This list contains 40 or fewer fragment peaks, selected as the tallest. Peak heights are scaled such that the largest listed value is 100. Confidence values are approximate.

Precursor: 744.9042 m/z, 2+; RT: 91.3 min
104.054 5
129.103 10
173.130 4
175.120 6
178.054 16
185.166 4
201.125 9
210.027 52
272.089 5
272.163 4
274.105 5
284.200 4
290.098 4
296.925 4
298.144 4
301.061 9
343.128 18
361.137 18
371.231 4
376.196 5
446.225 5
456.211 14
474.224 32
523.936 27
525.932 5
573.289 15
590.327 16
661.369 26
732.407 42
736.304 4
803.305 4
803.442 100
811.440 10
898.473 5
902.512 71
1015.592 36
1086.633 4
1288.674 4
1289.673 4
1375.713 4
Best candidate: ISDSALVAAATLSNR
Conf.: confident, 99%
Precursor mass error: -0.4 ppm; Matched intensity: 70%; Cleavages seen: 11 of 14; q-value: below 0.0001; Residues whose order the peaks leave open: D3-S4, T11-L12, S13-N14
Annotated peaks:
803.442: y(8)
902.512: y(9)
732.407: y(7)
1015.592: y(10)
474.224: b(5)
661.369: y(6)
361.137: int SDSA
590.327: y(5)
456.211: b(5)-H2O
201.125: b(2)
175.120: y(1)
272.089: int SDS-H2O
446.225: a(5)
274.105: int DSA
376.196: y(3)
1086.633: y(11)
173.130: a(2)
272.163: int SAL
1289.673: y(13) M+1
284.200: int ALV
1288.674: y(13)
290.098: int SDS
1375.713: y(14)
298.144: b(3)-H2O
371.231: int SALV

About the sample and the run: Proteolysis was carried out with trypsin. Instrument used: Q Exactive.